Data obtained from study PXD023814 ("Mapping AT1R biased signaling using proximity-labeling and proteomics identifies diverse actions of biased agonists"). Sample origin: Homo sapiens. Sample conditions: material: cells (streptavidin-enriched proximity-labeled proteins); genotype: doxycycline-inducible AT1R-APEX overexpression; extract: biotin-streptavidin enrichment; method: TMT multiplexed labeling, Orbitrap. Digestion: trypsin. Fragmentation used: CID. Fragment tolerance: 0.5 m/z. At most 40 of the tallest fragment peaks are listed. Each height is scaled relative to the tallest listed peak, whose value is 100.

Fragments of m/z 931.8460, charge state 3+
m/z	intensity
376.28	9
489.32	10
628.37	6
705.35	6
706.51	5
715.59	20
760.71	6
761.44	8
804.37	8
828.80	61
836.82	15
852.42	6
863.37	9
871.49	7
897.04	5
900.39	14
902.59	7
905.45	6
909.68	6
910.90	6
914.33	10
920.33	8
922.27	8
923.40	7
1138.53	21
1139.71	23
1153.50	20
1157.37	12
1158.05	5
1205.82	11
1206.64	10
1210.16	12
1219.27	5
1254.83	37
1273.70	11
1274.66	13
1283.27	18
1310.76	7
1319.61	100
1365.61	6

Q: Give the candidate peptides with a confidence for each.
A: (tmt)-GPPPSWASEPERPSILSASELK(tmt)
Reliability: very strong

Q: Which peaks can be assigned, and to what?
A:
376.28  y1
489.32  y2
705.35  y4
715.59  y11^2+
760.71  b12^2+
804.37  y20^3+
828.80  y13^2+
863.37  y6
900.39  b15-H2O^2+
905.45  b7-NH3
909.68  b15^2+
1138.53  b9
1153.50  b20^2+
1157.37  y19^2+
1205.82  y20^2+
1273.70  y10

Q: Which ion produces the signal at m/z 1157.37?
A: The ion at m/z 1157.37 is y19^2+, corresponding to the last 19 residues (PSWASEPERPSILSASELK), charge 2+.